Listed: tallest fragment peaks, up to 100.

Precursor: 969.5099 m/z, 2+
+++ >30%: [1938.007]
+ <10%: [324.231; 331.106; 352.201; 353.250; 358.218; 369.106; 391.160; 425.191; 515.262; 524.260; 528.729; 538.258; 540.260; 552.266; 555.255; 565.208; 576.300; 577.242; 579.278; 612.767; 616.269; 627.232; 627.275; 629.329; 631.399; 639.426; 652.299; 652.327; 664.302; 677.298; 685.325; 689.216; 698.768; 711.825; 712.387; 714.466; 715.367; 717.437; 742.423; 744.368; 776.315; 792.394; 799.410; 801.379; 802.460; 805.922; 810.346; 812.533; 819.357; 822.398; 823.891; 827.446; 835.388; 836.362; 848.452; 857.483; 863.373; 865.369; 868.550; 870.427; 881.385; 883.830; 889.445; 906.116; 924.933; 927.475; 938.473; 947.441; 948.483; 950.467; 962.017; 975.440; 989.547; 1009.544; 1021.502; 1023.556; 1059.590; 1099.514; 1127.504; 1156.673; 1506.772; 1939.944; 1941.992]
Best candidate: LNTWHMDATGPELIVLK (prob. 0.90)
Calculated monoisotopic mass: 1937.0081 Da | Precursor error: -1.5 ppm | Matched intensity: 41% | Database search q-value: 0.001 | Species: Saccharomyces cerevisiae | Neutral mass: 1937.005 Da | Stretches of unproven order: L1-W4, M6-T9, L13-K17
Assignments:
| m/z | ion |
|---|---|
| 515.262 | b4 |
| 555.255 | b10-H2O^2 |
| 612.767 | b11^2 |
| 652.327 | b5 |
| 677.298 | b12^2 |
| 712.387 | y13^2 |
| 714.466 | y6 |
| 868.550 | y8 |
| 1127.504 | b10 |
| 1938.007 | p |

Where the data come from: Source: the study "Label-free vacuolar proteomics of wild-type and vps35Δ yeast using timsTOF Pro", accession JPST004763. The sample was taken from Saccharomyces cerevisiae. Recorded for this sample: strain: BY4741; material: isolated vacuoles; genotype: vps35 deletion; time: stationary phase. The proteins had been digested by trypsin. Analysis was carried out on timsTOF Pro.